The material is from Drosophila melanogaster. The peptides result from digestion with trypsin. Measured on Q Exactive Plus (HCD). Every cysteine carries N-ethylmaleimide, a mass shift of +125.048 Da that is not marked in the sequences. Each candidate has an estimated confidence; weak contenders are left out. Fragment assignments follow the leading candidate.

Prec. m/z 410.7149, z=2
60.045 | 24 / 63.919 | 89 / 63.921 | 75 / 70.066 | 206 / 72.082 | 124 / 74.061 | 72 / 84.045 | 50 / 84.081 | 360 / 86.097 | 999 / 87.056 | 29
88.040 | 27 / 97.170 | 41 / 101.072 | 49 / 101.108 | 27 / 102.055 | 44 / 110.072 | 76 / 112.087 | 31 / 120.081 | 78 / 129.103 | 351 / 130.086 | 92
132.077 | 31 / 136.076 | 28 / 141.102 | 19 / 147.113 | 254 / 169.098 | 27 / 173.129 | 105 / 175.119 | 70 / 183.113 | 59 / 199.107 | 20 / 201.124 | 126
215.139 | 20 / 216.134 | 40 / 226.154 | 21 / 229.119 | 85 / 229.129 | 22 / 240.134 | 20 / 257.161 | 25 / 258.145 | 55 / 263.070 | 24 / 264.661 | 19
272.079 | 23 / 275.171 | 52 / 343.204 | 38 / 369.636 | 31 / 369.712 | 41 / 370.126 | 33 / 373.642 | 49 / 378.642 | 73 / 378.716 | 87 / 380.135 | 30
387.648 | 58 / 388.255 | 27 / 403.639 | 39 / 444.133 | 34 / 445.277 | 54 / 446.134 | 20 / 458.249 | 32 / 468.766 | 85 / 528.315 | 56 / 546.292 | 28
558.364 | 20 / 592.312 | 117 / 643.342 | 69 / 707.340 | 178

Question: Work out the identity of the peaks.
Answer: 84.045 [imm Q-NH3]; 84.081 [imm K-NH3]; 86.097 [imm L/I]; 88.040 [imm D]; 101.072 [imm Q]; 101.108 [imm K]; 129.103 [y1-H2O]; 130.086 [y1-NH3]; 147.113 [y1]; 201.124 [a2]; 229.119 [b2]; 257.161 [y2-H2O]; 258.145 [y2-NH3]; 275.171 [y2]; 378.716 [parent-CH4SO++]; 388.255 [y3]; 445.277 [y4]; 528.315 [y5-CH4SO]; 592.312 [y5]; 643.342 [y6-CH4SO]; 707.340 [y6]

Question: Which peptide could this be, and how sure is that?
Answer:
  LDM[Oxidation]GIQK 99%